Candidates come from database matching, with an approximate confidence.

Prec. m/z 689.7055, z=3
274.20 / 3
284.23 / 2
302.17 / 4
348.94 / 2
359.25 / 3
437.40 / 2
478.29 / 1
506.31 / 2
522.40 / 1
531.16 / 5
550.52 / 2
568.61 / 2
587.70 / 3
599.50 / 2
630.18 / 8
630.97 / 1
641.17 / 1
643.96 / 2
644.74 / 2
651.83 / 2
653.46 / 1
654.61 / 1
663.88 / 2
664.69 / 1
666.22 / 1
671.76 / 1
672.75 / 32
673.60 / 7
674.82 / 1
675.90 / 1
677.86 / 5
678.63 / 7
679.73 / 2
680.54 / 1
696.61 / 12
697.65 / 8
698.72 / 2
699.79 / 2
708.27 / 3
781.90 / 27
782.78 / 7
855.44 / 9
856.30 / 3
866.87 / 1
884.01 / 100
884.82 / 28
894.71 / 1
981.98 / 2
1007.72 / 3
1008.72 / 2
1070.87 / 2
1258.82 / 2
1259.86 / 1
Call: DWGFFQLIGHGIPPELLK (very strong)
Elemental formula: C101H147N23O24; Calculated monoisotopic mass: 2066.0989 Da; Bond coverage: 8 of 17; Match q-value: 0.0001; Observed mass: 2066.095 Da; Order not fixed by the main ion series: D1-W2, Q6-L7, G9-G11, P13-K18
Fragment assignments:
781.90	y14²⁺
696.61	y6
855.44	y15²⁺
630.18	b11²⁺
678.63	y6-H2O
531.16	y10²⁺
302.17	b2
708.27	y13²⁺
587.70	y11²⁺
1007.72	b8
274.20	a2
359.25	b3
506.31	b4
679.73	y6-H2O isotope

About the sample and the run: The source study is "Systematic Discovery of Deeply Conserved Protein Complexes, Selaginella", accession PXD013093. Source species: Selaginella moellendorffii. Sample conditions: run type: fraction series; material: green tissue; extract: native protein extract, size exclusion chromatography; fraction: SEC fraction 26. The proteins underwent trypsin digestion. Note that the instrument was Orbitrap Fusion Lumos. Low-resolution MS/MS; allow 0.5 m/z on fragment masses.